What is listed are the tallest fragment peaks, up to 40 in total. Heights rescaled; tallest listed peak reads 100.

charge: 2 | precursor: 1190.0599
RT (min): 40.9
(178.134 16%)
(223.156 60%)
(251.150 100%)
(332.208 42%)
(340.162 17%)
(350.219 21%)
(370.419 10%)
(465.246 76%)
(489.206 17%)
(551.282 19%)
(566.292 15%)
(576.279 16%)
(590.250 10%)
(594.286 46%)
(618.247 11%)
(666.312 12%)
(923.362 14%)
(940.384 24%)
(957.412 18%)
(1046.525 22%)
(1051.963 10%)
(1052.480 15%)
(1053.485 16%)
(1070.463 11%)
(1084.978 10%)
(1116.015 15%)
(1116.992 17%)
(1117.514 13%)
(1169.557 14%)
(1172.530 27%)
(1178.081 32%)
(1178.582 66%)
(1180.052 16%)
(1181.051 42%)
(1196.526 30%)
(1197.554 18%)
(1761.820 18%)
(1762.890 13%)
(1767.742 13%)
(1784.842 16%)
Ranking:
1. HLVDEPQNLIKQNC[+57.0215]DQFEK and an aluminium ion in place of three protons (+23.958 Da), position not fixed by the fragments - probable
Identified fragments: b2 at 251.150; b4 at 465.246; a2 at 223.156; b3-18 at 332.208; precursor-18^2 at 1181.051; y9 at 1196.526; y7 at 940.384; b3 at 350.219; y4 at 551.282; b8 at 957.412; b18^2 at 1116.992; internal PQN at 340.162; b17^2 at 1052.480; y7-17 at 923.362; y5 at 666.312; b5 at 618.247; a5 at 590.250

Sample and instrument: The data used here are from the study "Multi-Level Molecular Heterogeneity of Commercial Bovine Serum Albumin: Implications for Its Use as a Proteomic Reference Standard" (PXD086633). Origin (species): Bos taurus. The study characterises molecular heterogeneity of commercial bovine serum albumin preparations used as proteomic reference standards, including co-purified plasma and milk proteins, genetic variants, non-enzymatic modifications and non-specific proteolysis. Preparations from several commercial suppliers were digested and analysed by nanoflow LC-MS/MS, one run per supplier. Sample conditions: material: commercial serum albumin preparation; commercial source: Merck-Sigma; extract: reduced, carbamidomethylated, trypsin digest. Protease used: trypsin. Spectra were acquired by HCD fragmentation; the instrument was Q Exactive.